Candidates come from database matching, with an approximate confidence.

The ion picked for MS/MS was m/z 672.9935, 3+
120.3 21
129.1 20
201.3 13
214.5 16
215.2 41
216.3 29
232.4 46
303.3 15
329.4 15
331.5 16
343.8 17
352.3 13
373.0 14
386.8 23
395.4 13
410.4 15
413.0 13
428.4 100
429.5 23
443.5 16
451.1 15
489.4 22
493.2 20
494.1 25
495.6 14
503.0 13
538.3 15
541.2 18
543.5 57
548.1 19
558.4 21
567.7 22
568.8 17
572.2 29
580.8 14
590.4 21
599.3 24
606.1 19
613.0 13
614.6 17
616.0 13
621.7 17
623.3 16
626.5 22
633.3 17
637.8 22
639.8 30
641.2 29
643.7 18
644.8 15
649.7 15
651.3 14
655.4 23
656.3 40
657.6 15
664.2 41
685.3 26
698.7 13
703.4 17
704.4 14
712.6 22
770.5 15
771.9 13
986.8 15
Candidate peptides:
1) AC[Carbamidomethyl]ADATLSQITN[Deamidated]NIDPVGR, 50%
2) AC[Carbamidomethyl]ADATLSQITNN[Deamidated]IDPVGR, 25%
3) AC[Carbamidomethyl]ADATLSQ[Deamidated]ITNNIDPVGR, 15%
Protein match: Guanine nucleotide-binding protein G(I)/G(S)/G(T) subunit beta-1 (Gnb1, P62874) | Precursor neutral mass: 2015.959 Da
Explained peaks (best match): 428.4 -> y4 | 543.5 -> y5 | 232.4 -> y2 | 656.3 -> y6 | 494.1 -> y9^2+ | 429.5 -> y4 isotope | 489.4 -> b5 | 590.4 -> b6 | 703.4 -> b7 | 614.6 -> y11^2+ | 331.5 -> y3 | 770.5 -> y7 | 986.8 -> y9 | 303.3 -> b3

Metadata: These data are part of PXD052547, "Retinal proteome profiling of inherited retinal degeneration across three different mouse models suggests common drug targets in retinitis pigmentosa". Organism: Mus musculus. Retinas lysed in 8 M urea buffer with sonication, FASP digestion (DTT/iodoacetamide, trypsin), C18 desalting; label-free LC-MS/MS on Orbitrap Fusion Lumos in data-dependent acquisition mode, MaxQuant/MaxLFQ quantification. Sample details: material: retina; genotype: RhoP23H/WT heterozygous; health: retinitis pigmentosa model (autosomal dominant). For digestion, trypsin was used. Peptides were fragmented with HCD and the spectra were recorded on Orbitrap Fusion Lumos. MS2 resolution: low (0.5 m/z tolerance).